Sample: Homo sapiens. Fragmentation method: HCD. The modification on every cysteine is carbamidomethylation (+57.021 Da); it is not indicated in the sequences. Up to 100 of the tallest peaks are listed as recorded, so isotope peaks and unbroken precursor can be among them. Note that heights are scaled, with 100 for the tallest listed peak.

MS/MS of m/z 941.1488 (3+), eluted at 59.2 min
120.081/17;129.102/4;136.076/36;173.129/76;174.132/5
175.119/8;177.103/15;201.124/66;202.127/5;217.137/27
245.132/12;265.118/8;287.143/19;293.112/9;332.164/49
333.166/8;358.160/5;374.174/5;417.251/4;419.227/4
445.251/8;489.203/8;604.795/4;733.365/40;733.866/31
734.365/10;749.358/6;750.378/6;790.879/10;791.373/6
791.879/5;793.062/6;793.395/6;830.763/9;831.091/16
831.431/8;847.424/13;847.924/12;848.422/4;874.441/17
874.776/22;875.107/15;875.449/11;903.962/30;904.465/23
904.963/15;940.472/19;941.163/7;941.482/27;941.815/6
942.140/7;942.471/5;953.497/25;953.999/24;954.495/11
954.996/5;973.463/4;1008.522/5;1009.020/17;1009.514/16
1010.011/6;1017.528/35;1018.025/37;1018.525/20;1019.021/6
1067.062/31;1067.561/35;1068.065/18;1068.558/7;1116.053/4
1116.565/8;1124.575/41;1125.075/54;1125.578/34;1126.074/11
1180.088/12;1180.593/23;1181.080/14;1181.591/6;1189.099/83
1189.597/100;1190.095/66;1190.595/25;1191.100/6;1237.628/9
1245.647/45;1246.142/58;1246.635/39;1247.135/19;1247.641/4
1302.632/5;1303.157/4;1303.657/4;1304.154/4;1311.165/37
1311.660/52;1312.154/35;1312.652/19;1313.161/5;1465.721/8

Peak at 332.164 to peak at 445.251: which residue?
The spacing comes out at 113.087. That corresponds to leucine or isoleucine (L/I), residue mass 113.084.

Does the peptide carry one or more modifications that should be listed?
No modification to report.

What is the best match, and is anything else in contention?
SIMIEDVQVLLDKENEEMLFNRR (high, 99%)

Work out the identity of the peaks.
b20++ iso1 (1189.597); b20++ (1189.099); a2 (173.129); b2 (201.124); b20++ iso2 (1190.095); y20++ iso1 (1246.142); y18++ iso1 (1125.075); y21++ iso1 (1311.660); b3 (332.164); y20++ (1245.647); y18++ (1124.575); y11++ (733.365); y20++ iso2 (1246.635); y16++ iso1 (1018.025); y21++ (1311.165); y17++ iso1 (1067.561); y16++ (1017.528); y21++ iso2 (1312.154); y18++ iso2 (1125.578); y11++ iso1 (733.866); y17++ (1067.062); y14++ (903.962); internal IM-CO (217.137); b20++ iso3 (1190.595); y15++ (953.497); y15++ iso1 (953.999); y14++ iso1 (904.465); b20-H2O++ iso1 (1180.593); y21+++ iso1 (874.776); y16++ iso2 (1018.525); y21++ iso3 (1312.652); y20++ iso3 (1247.135); y17++ iso2 (1068.065); imm. F (120.081); y16-NH3++ (1009.020); y21+++ (874.441); y16-NH3++ iso1 (1009.514); y20+++ iso1 (831.091); y14++ iso2 (904.963); y21+++ iso2 (875.107); y13++ (847.424); internal IM (245.132); y13++ iso1 (847.924); b20-H2O++ (1180.088); y21+++ iso3 (875.449); y15++ iso2 (954.495); y18++ iso3 (1126.074); y12++ (790.879); y11++ iso2 (734.365); y20+++ (830.763); internal MIED (489.203); b4 (445.251); b3 iso1 (333.166); y20+++ iso2 (831.431); y1 (175.119); y11 (1465.721); y17++ iso3 (1068.558); y16++ iso3 (1019.021); y16-NH3++ iso2 (1010.011); y12++ iso1 (791.373); y16-H2O++ (1008.522); internal MIE (374.174); b2 iso1 (202.127); a2 iso1 (174.132); y12++ iso2 (791.879); internal IED (358.160); y21-NH3++ (1302.632); y15++ iso3 (954.996); y9++ (604.795); y13++ iso2 (848.422); y18-NH3++ (1116.053); a4 (417.251)